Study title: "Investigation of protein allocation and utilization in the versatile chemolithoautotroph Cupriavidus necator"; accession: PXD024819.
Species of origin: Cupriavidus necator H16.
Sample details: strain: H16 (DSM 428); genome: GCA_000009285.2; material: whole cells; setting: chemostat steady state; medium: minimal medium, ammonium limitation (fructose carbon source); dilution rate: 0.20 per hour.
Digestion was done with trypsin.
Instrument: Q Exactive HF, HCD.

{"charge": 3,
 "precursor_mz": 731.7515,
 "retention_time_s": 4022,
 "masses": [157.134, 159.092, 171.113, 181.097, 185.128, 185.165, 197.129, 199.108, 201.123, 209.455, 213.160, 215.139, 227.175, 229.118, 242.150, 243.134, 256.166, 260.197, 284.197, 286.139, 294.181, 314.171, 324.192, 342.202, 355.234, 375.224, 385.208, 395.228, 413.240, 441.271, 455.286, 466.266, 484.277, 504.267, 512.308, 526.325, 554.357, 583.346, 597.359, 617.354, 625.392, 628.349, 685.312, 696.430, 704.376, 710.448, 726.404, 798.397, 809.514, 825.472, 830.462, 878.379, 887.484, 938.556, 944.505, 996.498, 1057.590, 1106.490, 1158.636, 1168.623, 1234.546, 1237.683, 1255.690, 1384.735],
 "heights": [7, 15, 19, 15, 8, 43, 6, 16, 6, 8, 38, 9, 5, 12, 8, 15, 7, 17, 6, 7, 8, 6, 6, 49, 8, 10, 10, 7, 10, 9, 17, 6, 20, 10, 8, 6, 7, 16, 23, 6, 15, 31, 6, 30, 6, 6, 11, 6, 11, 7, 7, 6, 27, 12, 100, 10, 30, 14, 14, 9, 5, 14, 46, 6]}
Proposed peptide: IVEIVAALEPTLGGVNLEDIK (confident)
Molecular formula: C99H169N23O32; Monoisotopic mass: 2192.2304 Da; Error: +1.0 ppm; Matched intensity: 77%; Observed mass: 2192.233 Da
Peak annotations: 944.51: y9+, 342.20: b3+, 1255.69: y12+, 185.17: a2+, 213.16: b2+, 628.35: y12++, 696.43: b7+, 1057.59: y10+, 887.48: y8+, 171.11: int. VA, 455.29: b4+, 260.20: y2+, 199.11: int. PT, 181.10: int. PT-H2O, 625.39: b6+, 243.13: int. EI, 1158.64: y11+, 1237.68: y12-H2O+, 938.56: b9+, 229.12: int. VE, 809.51: b8+, 375.22: y3+, 385.21: int. AALE, 413.24: int. EIVA, 504.27: y4+, 215.14: int. TL, 441.27: int. VEIV, 242.15: int. VAA, 185.13: int. AL, 355.23: int. IVAA, 830.46: y7+, 554.36: b5+, 256.17: int. AAL, 157.13: int. AL-CO, 617.35: y5+, 201.12: int. VE-CO, 284.20: int. IVA, 324.19: b3-H2O+, 314.17: int. ALE, 197.13: int. TL-H2O, 1384.74: y13+